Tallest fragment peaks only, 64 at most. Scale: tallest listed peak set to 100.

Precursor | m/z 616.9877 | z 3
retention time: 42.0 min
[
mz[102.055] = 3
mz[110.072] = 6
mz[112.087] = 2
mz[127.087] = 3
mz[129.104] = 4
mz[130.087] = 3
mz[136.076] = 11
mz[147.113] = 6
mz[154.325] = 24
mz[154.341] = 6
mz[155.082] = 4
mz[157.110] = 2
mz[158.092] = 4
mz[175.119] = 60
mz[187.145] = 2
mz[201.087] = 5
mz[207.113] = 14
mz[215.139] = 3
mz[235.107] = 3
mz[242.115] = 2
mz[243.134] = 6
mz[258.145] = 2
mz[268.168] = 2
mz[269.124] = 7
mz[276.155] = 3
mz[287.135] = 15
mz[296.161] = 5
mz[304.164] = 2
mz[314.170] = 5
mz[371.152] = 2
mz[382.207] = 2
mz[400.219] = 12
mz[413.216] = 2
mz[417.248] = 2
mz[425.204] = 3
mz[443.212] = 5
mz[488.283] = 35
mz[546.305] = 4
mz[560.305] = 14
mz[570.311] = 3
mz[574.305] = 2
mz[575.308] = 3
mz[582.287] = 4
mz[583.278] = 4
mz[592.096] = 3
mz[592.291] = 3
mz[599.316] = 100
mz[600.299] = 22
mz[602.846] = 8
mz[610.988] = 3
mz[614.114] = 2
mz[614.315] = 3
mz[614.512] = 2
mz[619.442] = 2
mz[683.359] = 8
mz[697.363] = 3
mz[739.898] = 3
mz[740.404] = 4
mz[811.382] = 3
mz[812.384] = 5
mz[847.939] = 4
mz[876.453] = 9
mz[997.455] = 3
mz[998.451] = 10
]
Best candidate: PGSELPEGRATIEVHEK [90%]
Modified residues: none
Formula: C79H129N23O28
Calculated mass: 1847.9377 Da
Error: +1.9 ppm
Matched intensity: 17%
Cleavages seen: 9 of 16
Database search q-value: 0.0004
From protein: Neural cell adhesion molecule L1-like protein (Chl1, P70232)
Location: 277-293
Protein's organism: Mus musculus
Precursor neutral mass: 1847.941 Da
Ion assignments: 102.06 (imm(E)) | 110.07 (imm(H)) | 112.09 (imm(R-NH3)) | 127.09 (a2) | 129.10 (y1-H2O) | 130.09 (y1-NH3) | 147.11 (y1) | 155.08 (b2) | 207.11 (y3++) | 242.12 (b3) | 258.15 (y2-H2O) | 276.16 (y2) | 371.15 (b4) | 413.22 (y3) | 570.31 (y10++) | 610.99 (precursor-H2O+++) | 683.36 (y12++) | 739.90 (y13++) | 740.40 (y13++ M+1) | 847.94 (y15++) | 876.45 (y16++)

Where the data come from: Sample from Mus musculus. Experimental condition: strain: C57BL/10J; extract: SDS lysate, MED FASP LysC and trypsin digest. enzyme=trypsin. Spectra from Q Exactive HF, fragmentation method HCD.